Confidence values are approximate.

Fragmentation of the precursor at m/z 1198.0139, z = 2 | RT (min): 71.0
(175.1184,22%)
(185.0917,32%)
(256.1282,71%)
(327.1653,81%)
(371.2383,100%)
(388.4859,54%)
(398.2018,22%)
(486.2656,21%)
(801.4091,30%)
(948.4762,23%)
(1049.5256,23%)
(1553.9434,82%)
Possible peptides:
- [Acetyl]-AAAAAGDSDSWDADTFSVEDPVR (0.90)
Molecular formula: C101H147N27O41 | Cleavages seen: 10 of 22 | Precursor neutral mass: 2394.013 Da
Fragment annotation:
(175.1184,22%) "y1"
(185.0917,32%) "b2"
(256.1282,71%) "b3"
(327.1653,81%) "b4"
(371.2383,100%) "y3"
(388.4859,54%) "none"
(398.2018,22%) "b5"
(486.2656,21%) "y4"
(801.4091,30%) "y7"
(948.4762,23%) "y8"
(1049.5256,23%) "y9"
(1553.9434,82%) "none"

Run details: The sample derives from Bos taurus. The sample: strain: TBL20 (BL20 infected with Theileria annulata Hissar); material: extracellular vesicles from culture supernatant; treatment: Theileria annulata infection; time: 12 hours conditioning; medium: RPMI with 20% EV-depleted fetal calf serum; extract: ultracentrifugation EV pellet, tryptic digest. The proteins had been digested by trypsin. Tandem mass spectra were obtained on Q Exactive.